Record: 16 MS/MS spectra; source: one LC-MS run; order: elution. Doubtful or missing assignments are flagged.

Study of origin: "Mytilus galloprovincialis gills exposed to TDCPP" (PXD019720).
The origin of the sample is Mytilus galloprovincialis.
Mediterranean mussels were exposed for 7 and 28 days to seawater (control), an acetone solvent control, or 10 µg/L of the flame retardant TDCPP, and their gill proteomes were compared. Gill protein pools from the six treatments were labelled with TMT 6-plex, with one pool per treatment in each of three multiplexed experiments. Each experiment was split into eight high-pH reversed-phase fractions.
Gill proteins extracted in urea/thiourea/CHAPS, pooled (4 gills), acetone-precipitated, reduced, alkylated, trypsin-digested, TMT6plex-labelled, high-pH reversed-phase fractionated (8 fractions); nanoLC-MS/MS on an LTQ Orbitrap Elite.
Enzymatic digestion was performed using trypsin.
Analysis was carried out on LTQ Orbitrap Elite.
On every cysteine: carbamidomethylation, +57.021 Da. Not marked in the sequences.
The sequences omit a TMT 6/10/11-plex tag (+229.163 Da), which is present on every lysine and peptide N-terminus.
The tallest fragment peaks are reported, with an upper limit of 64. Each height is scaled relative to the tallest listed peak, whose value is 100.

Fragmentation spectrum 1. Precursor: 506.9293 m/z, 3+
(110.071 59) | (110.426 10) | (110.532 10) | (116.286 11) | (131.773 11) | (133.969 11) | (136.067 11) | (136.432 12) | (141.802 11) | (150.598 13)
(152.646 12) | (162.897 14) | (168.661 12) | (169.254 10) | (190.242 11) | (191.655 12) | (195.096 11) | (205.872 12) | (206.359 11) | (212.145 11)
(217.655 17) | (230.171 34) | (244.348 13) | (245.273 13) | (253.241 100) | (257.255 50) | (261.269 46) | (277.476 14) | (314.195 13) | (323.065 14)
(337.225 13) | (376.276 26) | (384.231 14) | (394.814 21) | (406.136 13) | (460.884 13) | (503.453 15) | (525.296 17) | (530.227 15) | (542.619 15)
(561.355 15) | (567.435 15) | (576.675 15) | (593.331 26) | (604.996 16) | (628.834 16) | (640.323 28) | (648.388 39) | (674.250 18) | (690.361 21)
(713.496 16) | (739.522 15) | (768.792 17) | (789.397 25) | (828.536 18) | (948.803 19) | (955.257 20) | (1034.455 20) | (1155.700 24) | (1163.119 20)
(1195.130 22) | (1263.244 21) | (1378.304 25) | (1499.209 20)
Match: GTHDCASGQK (confidence 75%)
Ions assigned: 110.071 is imm H | 230.171 is tag ion | 376.276 is y1 | 525.296 is b3 | 561.355 is y3 | 640.323 is b4 | 648.388 is y4

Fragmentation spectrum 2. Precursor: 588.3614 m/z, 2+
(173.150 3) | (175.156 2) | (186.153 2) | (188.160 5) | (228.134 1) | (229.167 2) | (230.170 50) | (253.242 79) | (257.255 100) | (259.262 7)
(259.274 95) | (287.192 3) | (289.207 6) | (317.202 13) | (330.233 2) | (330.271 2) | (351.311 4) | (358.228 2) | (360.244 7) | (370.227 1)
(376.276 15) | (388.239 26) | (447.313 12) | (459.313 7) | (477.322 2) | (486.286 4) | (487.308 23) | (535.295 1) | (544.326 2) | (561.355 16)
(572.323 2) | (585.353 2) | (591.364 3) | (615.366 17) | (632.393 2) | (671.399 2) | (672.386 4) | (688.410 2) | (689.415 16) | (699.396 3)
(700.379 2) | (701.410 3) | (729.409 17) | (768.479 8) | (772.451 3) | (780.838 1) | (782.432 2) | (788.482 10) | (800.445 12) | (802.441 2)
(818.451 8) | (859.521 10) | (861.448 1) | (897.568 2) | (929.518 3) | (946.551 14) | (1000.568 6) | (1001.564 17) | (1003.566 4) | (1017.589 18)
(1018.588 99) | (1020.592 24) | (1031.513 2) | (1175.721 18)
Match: SAVQNAK (confidence 95%)
Ions assigned: 230.170 is tag ion | 289.207 is a1 | 317.202 is b1 | 360.244 is a2 | 370.227 is b2-H2O | 376.276 is y1 | 388.239 is b2 | 447.313 is y2 | 459.313 is a3 | 487.308 is b3 | 544.326 is y3-NH3 | 561.355 is y3 | 615.366 is b4 | 671.399 is y4-H2O | 672.386 is y4-NH3 | 689.415 is y4 | 701.410 is a5 | 729.409 is b5 | 772.451 is a6 | 782.432 is b6-H2O | 788.482 is y5 | 800.445 is b6 | 859.521 is y6 | 1175.721 is prec

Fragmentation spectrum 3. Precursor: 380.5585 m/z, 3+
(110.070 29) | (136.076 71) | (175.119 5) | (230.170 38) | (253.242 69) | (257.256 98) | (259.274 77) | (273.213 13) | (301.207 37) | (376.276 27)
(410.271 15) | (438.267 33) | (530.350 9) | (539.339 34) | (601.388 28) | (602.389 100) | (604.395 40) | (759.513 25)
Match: unidentified

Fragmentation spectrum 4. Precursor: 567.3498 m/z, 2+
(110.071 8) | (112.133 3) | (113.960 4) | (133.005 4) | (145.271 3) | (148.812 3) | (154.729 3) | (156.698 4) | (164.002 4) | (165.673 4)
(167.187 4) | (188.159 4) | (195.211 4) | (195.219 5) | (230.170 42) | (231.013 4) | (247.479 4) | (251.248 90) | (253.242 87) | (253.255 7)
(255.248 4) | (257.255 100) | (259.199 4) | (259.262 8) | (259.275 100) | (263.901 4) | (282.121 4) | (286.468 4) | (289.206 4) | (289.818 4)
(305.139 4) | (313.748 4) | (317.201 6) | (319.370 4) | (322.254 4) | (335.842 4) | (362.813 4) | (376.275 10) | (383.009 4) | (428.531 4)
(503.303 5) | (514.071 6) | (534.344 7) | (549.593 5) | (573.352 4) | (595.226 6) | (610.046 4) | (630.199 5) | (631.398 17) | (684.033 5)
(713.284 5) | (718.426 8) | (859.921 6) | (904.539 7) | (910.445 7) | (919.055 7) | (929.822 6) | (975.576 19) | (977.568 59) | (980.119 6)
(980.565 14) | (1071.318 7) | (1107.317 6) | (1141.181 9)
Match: SVSPASK (confidence 70%)
Ions assigned: 230.170 is tag ion | 289.206 is a1 | 317.201 is b1 | 376.275 is y1 | 503.303 is b3 | 534.344 is y3 | 631.398 is y4 | 718.426 is y5

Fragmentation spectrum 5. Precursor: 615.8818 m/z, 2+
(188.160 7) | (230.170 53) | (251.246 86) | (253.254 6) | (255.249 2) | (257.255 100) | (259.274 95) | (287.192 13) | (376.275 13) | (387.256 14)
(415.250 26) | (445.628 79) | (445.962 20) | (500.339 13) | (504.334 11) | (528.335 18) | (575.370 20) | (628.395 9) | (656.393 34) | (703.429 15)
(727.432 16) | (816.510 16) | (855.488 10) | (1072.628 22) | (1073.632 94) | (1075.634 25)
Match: GQLQAQK (confidence 95%)
Ions assigned: 230.170 is tag ion | 287.192 is b1 | 376.275 is y1 | 387.256 is a2 | 415.250 is b2 | 500.339 is a3 | 504.334 is y2 | 528.335 is b3 | 575.370 is y3 | 628.395 is a4 | 656.393 is b4 | 703.429 is y4 | 727.432 is b5 | 816.510 is y5 | 855.488 is b6

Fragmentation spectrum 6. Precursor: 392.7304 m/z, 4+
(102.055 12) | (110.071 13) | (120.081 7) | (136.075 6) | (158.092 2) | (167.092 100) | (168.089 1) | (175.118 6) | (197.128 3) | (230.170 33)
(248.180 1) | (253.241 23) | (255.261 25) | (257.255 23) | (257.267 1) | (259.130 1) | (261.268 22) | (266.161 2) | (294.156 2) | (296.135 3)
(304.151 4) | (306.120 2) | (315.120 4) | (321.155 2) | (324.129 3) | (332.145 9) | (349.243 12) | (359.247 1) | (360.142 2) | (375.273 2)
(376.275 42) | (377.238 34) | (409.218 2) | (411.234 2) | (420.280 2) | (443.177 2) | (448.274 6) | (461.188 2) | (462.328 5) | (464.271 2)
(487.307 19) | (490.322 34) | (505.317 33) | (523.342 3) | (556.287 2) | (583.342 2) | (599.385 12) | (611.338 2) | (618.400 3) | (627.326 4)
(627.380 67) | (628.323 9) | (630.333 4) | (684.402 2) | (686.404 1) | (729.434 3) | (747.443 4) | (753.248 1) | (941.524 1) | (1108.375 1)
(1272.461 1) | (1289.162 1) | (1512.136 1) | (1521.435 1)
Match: FLHPANGPEK (confidence 80%)
Ions assigned: 102.055 is imm E | 110.071 is imm H | 120.081 is imm F | 230.170 is tag ion | 349.243 is a1 | 359.247 is y1-NH3 | 376.275 is y1 | 377.238 is b1 | 462.328 is a2 | 487.307 is y2-H2O | 490.322 is b2 | 505.317 is y2 | 599.385 is a3 | 627.380 is b3 | 941.524 is y7

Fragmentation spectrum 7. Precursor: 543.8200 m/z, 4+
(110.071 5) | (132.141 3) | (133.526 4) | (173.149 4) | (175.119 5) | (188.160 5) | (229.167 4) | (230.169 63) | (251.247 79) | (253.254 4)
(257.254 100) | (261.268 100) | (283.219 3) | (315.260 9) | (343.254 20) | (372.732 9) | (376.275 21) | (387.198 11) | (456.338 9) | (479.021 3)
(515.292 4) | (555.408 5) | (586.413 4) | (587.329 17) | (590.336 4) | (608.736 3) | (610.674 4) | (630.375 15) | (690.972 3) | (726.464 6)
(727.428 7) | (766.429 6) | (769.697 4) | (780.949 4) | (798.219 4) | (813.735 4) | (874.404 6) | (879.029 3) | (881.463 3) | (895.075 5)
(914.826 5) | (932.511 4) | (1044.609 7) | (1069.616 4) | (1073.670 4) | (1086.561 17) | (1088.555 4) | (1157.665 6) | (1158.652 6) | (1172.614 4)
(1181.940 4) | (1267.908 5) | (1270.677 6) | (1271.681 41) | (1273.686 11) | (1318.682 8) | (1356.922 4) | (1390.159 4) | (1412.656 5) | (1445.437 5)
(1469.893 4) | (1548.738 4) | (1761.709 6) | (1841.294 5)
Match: ILVGNKDDDPDRK (confidence 70%)
Ions assigned: 230.169 is tag ion | 315.260 is a1 | 343.254 is b1 | 372.732 is y4²⁺ | 376.275 is y1 | 456.338 is b2 | 555.408 is b3 | 610.674 is y12³⁺ | 630.375 is y3-NH3 | 726.464 is b5 | 727.428 is y4-NH3

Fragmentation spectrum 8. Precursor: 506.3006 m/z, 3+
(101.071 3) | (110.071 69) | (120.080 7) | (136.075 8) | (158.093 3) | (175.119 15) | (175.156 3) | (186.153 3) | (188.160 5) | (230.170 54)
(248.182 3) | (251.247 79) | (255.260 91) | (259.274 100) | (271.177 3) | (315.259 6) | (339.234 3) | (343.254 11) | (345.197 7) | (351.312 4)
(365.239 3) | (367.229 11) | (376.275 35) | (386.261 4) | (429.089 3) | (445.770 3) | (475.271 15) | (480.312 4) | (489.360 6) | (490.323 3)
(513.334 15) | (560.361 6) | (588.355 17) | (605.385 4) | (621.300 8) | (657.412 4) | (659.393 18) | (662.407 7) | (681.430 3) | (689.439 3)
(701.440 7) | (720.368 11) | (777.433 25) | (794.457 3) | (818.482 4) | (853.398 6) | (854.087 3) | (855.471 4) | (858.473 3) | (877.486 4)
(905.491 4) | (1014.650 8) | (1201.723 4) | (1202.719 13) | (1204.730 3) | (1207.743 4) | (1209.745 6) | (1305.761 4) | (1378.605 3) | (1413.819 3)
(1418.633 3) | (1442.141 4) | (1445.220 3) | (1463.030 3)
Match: IYVGDQVHK (confidence 90%)
Ions assigned: 101.071 is imm Q | 110.071 is imm H | 136.075 is imm Y | 230.170 is tag ion | 315.259 is a1 | 343.254 is b1 | 376.275 is y1 | 513.334 is y2 | 605.385 is b3 | 662.407 is b4 | 777.433 is b5 | 905.491 is b6

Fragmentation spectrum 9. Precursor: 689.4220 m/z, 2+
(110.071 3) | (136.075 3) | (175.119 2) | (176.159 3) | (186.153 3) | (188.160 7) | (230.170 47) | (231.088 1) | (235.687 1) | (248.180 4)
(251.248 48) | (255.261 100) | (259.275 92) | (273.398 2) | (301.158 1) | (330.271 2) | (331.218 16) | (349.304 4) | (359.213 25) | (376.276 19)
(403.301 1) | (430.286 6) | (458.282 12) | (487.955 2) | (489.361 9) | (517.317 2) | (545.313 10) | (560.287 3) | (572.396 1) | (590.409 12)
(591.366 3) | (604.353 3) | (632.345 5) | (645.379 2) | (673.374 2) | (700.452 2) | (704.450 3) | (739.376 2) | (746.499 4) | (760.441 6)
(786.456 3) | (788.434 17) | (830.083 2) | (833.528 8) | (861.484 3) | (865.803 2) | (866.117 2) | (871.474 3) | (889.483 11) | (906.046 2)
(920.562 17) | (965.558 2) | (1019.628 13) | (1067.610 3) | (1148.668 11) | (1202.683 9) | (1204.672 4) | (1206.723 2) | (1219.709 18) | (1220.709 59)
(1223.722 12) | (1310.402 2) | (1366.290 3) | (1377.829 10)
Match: EVSSGVTLK (confidence 95%)
Ions assigned: 230.170 is tag ion | 331.218 is a1 | 359.213 is b1 | 376.276 is y1 | 430.286 is a2 | 458.282 is b2 | 489.361 is y2 | 517.317 is a3 | 545.313 is b3 | 572.396 is y3-H2O | 590.409 is y3 | 604.353 is a4 | 632.345 is b4 | 746.499 is y5 | 760.441 is a6 | 788.434 is b6 | 833.528 is y6 | 861.484 is a7 | 871.474 is b7-H2O | 889.483 is b7 | 920.562 is y7 | 1019.628 is y8 | 1377.829 is prec

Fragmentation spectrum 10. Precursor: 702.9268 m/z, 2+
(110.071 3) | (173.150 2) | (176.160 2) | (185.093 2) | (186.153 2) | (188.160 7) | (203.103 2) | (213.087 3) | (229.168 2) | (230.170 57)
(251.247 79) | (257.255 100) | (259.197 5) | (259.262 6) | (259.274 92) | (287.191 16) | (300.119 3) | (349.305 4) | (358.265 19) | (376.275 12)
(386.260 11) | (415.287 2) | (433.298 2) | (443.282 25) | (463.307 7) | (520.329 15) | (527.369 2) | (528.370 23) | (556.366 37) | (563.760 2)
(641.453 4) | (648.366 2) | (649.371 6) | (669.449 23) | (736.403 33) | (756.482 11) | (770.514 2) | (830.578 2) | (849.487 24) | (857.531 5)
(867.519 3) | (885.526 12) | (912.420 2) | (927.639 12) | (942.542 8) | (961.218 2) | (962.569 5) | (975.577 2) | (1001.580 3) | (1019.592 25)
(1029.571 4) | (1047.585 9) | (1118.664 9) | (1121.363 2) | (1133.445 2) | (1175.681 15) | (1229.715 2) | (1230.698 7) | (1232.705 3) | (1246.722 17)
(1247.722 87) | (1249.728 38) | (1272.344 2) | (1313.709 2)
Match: VNLLSTDGK (confidence 90%)
Ions assigned: 230.170 is tag ion | 358.265 is y1-H2O | 376.275 is y1 | 415.287 is a2 | 433.298 is y2 | 443.282 is b2 | 528.370 is a3 | 556.366 is b3 | 641.453 is a4 | 649.371 is y4 | 669.449 is b4 | 736.403 is y5 | 756.482 is b5 | 849.487 is y6 | 857.531 is b6 | 962.569 is y7 | 1001.580 is a8 | 1029.571 is b8

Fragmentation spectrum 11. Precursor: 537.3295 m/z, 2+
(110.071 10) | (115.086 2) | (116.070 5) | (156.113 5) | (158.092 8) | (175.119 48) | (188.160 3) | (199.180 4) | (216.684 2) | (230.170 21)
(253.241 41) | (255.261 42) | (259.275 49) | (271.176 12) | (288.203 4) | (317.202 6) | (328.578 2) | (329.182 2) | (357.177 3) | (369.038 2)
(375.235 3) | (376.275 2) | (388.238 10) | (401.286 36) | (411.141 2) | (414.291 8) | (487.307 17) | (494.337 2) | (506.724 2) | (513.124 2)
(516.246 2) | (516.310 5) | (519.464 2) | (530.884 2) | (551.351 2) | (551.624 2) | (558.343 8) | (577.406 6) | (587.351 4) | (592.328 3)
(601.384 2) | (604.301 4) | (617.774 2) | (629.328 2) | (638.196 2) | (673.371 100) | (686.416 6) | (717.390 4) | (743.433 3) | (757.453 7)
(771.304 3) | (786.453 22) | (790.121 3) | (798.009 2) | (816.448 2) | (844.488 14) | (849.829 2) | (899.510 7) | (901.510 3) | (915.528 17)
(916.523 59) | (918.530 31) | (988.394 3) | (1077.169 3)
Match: SAVADILR (confidence 98%)
Ions assigned: 158.092 is y1-NH3 | 175.119 is y1 | 230.170 is tag ion | 271.176 is y2-NH3 | 288.203 is y2 | 317.202 is b1 | 357.177 is internal AVAD | 388.238 is b2 | 401.286 is y3 | 487.307 is b3 | 516.310 is y4 | 558.343 is b4 | 587.351 is y5 | 673.371 is b5 | 686.416 is y6 | 757.453 is y7 | 786.453 is b6

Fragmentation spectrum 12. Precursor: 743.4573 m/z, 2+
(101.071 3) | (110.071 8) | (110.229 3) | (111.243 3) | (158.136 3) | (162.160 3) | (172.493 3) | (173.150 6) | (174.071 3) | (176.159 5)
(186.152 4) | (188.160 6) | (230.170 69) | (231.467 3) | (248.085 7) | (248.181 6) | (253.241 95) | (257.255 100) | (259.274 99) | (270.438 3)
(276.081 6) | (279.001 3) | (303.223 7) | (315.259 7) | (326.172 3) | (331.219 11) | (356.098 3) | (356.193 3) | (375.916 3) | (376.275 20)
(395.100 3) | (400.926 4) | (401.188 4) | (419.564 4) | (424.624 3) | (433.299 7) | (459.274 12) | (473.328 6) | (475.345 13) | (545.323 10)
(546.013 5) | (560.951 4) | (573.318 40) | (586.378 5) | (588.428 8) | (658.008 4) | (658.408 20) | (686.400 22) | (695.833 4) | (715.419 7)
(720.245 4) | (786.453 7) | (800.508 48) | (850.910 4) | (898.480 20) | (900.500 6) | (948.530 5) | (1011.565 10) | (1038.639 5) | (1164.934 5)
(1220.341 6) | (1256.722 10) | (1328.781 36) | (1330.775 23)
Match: TQNLPDIVK (confidence 90%)
Ions assigned: 101.071 is imm Q | 230.170 is tag ion | 303.223 is a1 | 326.172 is internal LPD | 331.219 is b1 | 356.193 is internal QNL | 376.275 is y1 | 459.274 is b2 | 475.345 is y2 | 545.323 is a3 | 573.318 is b3 | 588.428 is y3 | 658.408 is a4 | 686.400 is b4 | 800.508 is y5 | 898.480 is b6 | 1011.565 is b7

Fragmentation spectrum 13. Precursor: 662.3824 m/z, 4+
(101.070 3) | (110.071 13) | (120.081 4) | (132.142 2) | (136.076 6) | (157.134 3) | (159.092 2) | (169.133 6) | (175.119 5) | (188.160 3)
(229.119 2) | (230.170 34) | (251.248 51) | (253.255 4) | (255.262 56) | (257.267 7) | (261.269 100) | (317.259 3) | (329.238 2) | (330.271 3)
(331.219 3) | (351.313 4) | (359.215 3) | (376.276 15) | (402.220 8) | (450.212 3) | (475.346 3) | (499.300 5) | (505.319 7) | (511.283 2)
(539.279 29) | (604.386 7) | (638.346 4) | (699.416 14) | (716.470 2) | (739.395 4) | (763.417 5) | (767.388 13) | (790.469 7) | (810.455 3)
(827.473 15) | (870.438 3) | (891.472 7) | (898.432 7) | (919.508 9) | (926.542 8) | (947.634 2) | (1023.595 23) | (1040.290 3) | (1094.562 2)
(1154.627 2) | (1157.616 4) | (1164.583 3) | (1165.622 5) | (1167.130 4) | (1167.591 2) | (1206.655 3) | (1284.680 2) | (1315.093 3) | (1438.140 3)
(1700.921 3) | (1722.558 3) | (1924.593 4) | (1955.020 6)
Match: EKGPQEGWKEWVEK (confidence 90%)
Ions assigned: 101.070 is imm Q | 159.092 is imm W | 230.170 is tag ion | 331.219 is a1 | 359.215 is b1 | 376.276 is y1 | 505.319 is y2 | 604.386 is y3 | 716.470 is b2 | 790.469 is y4 | 919.508 is y5

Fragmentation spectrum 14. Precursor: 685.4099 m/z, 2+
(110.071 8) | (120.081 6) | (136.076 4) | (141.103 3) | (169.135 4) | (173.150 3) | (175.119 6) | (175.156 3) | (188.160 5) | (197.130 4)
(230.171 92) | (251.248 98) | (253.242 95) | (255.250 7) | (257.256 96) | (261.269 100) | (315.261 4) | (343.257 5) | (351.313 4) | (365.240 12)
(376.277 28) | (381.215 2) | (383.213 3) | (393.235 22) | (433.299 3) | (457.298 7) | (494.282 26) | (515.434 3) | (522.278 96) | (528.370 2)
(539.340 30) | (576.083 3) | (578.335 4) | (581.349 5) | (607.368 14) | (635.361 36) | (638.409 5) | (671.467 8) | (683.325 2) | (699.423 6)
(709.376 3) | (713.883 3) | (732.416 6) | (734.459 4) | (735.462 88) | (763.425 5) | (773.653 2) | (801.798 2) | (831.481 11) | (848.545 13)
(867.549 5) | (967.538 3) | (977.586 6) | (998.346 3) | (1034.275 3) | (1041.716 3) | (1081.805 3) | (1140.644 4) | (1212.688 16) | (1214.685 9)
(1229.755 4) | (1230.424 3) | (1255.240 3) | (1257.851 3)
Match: YEIPVYK (confidence 90%)
Ions assigned: 136.076 is imm Y | 230.171 is tag ion | 365.240 is a1 | 376.277 is y1 | 393.235 is b1 | 494.282 is a2 | 522.278 is b2 | 539.340 is y2 | 607.368 is a3 | 635.361 is b3 | 638.409 is y3 | 732.416 is b4 | 735.462 is y4 | 831.481 is b5 | 848.545 is y5 | 977.586 is y6

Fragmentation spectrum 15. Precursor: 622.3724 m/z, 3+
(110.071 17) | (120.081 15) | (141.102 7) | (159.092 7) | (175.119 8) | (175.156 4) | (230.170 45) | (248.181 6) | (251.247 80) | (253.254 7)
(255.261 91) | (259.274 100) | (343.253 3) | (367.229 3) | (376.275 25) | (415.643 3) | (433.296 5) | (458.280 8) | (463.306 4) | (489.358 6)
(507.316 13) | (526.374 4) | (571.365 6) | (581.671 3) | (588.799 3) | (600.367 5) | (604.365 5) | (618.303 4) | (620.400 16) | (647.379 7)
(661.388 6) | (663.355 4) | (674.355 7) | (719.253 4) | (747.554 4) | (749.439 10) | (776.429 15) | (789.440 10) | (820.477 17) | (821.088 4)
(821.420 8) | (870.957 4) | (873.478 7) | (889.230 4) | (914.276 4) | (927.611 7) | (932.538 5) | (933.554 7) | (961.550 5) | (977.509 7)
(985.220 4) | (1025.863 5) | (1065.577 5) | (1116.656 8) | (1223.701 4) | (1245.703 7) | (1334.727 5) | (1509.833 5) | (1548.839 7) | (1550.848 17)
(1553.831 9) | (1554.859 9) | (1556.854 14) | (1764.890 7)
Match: SKEELAELMK (confidence 95%)
Ions assigned: 230.170 is tag ion | 376.275 is y1 | 458.280 is y6-H2O²⁺ | 507.316 is y2 | 620.400 is y3 | 749.439 is y4 | 820.477 is y5 | 932.538 is b4 | 933.554 is y6 | 1116.656 is b6 | 1245.703 is b7

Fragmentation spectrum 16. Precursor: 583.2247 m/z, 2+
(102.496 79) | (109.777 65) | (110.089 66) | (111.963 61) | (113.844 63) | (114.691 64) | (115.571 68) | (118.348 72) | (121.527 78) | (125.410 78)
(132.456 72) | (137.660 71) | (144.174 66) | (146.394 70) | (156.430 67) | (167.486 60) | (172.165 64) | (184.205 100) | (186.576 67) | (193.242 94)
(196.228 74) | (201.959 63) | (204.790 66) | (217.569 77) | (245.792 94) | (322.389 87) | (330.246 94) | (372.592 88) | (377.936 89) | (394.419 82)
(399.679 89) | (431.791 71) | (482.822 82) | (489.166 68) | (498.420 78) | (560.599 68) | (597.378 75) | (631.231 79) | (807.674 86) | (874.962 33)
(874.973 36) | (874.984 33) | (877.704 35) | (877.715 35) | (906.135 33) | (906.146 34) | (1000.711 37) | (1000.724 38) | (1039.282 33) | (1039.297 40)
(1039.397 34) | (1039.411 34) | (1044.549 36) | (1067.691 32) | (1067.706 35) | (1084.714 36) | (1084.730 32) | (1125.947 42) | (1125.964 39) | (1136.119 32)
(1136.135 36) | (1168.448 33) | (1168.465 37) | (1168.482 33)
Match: none found